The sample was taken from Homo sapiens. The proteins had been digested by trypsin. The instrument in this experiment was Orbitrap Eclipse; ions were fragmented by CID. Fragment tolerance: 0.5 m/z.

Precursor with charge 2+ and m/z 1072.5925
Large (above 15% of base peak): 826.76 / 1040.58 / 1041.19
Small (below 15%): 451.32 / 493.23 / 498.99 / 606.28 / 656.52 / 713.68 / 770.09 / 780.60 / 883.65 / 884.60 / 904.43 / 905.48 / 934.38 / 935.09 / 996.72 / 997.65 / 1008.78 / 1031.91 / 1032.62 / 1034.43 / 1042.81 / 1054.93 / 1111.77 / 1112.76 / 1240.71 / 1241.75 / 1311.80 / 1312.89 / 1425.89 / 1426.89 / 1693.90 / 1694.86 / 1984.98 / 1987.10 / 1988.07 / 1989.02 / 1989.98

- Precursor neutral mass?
  Using (m/z − 1.00728) × 2, the mass is 2143.170 Da.

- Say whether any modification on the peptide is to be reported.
  Yes, namely acetylation on the N-terminus, oxidation on M2, a TMTpro tag on K12 and a TMTpro tag on K13.

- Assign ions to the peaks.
  451.32 y1, 883.65 y2, 996.72 y3, 1111.77 y4, 1240.71 y5, 1311.80 y6, 656.52 y6++, 1425.89 y7, 713.68 y7++, 770.09 y8++, 826.76 y9++, 493.23 b4, 606.28 b5, 904.43 b8, 1693.90 b12, 884.60 y2 13C, 905.48 b8 13C, 997.65 y3 13C, 1112.76 y4 13C, 1241.75 y5 13C, 1312.89 y6 13C, 1426.89 y7 13C, 1694.86 b12 13C

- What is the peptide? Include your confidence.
  1) (+42.01)-SM(+15.99)TDLLNAEDIK(+304.21)K(+304.21) (confidence 0.99)